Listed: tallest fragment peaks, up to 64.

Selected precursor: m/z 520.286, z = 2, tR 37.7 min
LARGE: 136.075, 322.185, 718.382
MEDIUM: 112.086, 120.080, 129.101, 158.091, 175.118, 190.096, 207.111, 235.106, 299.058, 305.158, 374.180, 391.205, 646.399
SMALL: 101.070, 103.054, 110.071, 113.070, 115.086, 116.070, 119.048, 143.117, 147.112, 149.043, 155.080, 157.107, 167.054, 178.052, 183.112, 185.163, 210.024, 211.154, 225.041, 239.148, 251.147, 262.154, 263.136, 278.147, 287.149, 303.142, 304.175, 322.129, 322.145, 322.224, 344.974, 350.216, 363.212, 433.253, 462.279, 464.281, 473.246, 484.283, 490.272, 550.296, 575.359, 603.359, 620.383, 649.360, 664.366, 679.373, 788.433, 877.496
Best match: AYRVIDFR
Assignment confidence: 99%
Not ruled out: none in contention
PTMs: none; Formula: C48H74N14O12; Monoisotopic mass: 1038.5611 Da; Explained intensity: 74%; Bonds covered: 6 of 7; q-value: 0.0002; Protein's organism: Streptomyces coelicolor; Precursor neutral mass: 1038.557 Da; Residues whose order the peaks leave open: A1-Y2
Fragment matches:
112.086 imm. R-NH3
120.080 imm. F
136.075 imm. Y
157.107 y1-H2O
158.091 y1-NH3
175.118 y1
207.111 a2
235.106 b2
304.175 y2-H2O
305.158 y2-NH3
322.185 y2
363.212 a3
374.180 b3-NH3
391.205 b3
462.279 a4
473.246 b4-NH3
484.283 int(RVID)
490.272 b4
550.296 y4
575.359 a5
603.359 b5
649.360 y5
718.382 b6
788.433 y6-NH3

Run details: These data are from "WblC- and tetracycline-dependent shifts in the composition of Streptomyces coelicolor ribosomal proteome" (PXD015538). Sampled organism(s): Streptomyces coelicolor A3(2). YEME cultures treated with 0.25 µg/ml tetracycline for 2 h; 70S ribosomes purified by sucrose gradient, urea denatured, reduced, alkylated, trypsin digested, C18 cleaned; nanoLC C18 100 min gradient, Q Exactive HCD, label-free quantification in MaxQuant. Digestion of the proteins employed trypsin. Fragmentation: HCD; instrument: Q Exactive.